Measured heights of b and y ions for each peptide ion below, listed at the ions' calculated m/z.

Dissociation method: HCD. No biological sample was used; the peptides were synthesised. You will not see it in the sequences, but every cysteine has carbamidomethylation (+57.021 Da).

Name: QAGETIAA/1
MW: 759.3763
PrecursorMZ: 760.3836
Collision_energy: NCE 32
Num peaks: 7
161.092 152 y(2)
200.103 999 b(2)
257.124 348 b(3)
386.167 652 b(4)
487.215 825 b(5)
600.299 521 b(6)
671.336 195 b(7)

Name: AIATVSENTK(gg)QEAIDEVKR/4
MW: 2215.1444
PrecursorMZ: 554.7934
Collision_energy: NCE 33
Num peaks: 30
175.119 170 y(1)
185.128 589 b(2)
256.166 80 b(3)
303.214 70 y(2)
323.680 40 y(5)²⁺
357.213 30 b(4)
380.222 70 y(6)²⁺
402.282 100 y(3)
415.740 50 y(7)²⁺
480.261 40 y(8)²⁺
531.325 220 y(4)
544.291 60 y(9)²⁺
587.631 150 y(14)³⁺
620.653 80 y(15)³⁺
629.325 20 b(11)²⁺
646.352 589 y(5)
654.336 30 y(16)³⁺
665.360 120 y(10)²⁺
678.015 50 y(17)³⁺
715.884 210 y(11)²⁺
759.436 340 y(6)
772.905 300 y(12)²⁺
830.473 410 y(7)
837.426 150 y(13)²⁺
880.942 999 y(14)²⁺
930.477 360 y(15)²⁺
959.516 320 y(8)
981.000 40 y(16)²⁺
1087.574 290 y(9)
1329.712 60 y(10)

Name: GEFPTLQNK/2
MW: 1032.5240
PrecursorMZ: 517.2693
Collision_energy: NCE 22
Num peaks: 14
147.113 10 y(1)
187.071 270 b(2)
261.156 30 y(2)
334.140 210 b(3)
350.703 420 y(6)²⁺
389.214 30 y(3)
424.237 899 y(7)²⁺
431.193 10 b(4)
502.298 30 y(4)
603.346 70 y(5)
645.324 10 b(6)
700.399 999 y(6)
773.383 10 b(7)
847.467 200 y(7)